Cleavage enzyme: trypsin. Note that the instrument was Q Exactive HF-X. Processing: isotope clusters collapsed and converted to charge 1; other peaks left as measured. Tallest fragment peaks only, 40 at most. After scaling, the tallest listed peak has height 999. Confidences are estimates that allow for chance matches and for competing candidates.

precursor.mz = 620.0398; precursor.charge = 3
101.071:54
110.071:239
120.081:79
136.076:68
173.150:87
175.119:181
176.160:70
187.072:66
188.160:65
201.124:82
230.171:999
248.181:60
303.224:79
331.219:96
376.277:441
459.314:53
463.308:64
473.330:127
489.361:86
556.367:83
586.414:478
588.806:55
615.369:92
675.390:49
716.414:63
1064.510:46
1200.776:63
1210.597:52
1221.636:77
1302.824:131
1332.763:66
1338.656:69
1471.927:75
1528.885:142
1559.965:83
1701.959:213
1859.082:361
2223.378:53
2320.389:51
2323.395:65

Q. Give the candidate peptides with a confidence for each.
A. ADLSGITK[TMT6plex]EQPLK[TMT6plex], probability 99%

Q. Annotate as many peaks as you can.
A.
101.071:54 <imm(Q)>
110.071:239 <?>
120.081:79 <?>
136.076:68 <?>
173.150:87 <?>
175.119:181 <?>
176.160:70 <?>
187.072:66 <b2>
188.160:65 <?>
201.124:82 <?>
230.171:999 <cleaved tag>
248.181:60 <?>
303.224:79 <?>
331.219:96 <?>
376.277:441 <y1>
459.314:53 <?>
463.308:64 <?>
473.330:127 <?>
489.361:86 <y2>
556.367:83 <?>
586.414:478 <y3>
588.806:55 <?>
615.369:92 <K[TMT6plex]EQ internal>
675.390:49 <?>
716.414:63 <TK[TMT6plex]EQ internal>
1064.510:46 <?>
1200.776:63 <y6>
1210.597:52 <?>
1221.636:77 <?>
1302.824:131 <?>
1332.763:66 <?>
1338.656:69 <?>
1471.927:75 <y9>
1528.885:142 <?>
1559.965:83 <?>
1701.959:213 <?>
1859.082:361 <?>
2223.378:53 <?>
2320.389:51 <?>
2323.395:65 <?>

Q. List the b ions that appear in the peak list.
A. b2.

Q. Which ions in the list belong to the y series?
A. y1, y2, y3, y6 and y9.